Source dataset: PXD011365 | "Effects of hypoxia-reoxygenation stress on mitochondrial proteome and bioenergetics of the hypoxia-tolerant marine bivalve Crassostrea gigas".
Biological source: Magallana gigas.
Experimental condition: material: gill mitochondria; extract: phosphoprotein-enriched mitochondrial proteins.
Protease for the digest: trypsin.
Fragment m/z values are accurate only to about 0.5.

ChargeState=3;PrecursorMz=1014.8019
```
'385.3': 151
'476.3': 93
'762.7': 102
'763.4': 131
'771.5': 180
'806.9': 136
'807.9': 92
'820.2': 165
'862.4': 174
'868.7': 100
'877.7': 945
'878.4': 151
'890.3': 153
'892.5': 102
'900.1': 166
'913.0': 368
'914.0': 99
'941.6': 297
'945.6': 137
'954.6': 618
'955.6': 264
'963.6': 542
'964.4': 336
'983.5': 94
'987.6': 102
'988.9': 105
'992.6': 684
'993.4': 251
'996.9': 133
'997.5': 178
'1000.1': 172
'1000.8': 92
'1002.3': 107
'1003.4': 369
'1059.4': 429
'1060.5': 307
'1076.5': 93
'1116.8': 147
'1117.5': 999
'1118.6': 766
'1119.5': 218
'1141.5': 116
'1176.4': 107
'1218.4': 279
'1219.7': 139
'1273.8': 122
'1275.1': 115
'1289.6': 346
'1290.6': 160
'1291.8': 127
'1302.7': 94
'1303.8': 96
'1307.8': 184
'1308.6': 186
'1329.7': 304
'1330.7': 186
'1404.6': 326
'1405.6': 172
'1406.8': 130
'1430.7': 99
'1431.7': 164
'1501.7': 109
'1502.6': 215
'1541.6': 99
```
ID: RLDLPEGYDGWQAHDATPQEASEGIMR
ID confidence: confident
PTMs: none
Molecular formula: C130H196N38O45S
Precursor error: -3.2 ppm
Matched intensity: 59%
Cleavages seen: 13 of 26
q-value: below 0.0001
Observed mass: 3041.384 Da
Order taken from the database: R1-D3, L4-D9, G10-W11, P18-Q19, E20-A21, G24-R27
Identified fragments: 476.3 y4; 763.4 y7 or b7-H2O; 771.5 y14^2; 806.9 y15^2; 877.7 b15^2; 913.0 b16^2; 954.6 b17-H2O^2; 963.6 b17^2; 983.5 y18-H2O^2; 992.6 y18^2; 1059.4 b9; 1060.5 b9 13C; 1076.5 b19^2; 1117.5 y10; 1118.6 y10 13C; 1176.4 b21^2; 1218.4 y11; 1219.7 b22^2; 1289.6 y12; 1290.6 y12 13C; 1302.7 b11; 1329.7 y24^2; 1404.6 y13; 1405.6 y13 13C; 1430.7 b12; 1501.7 b13; 1541.6 y14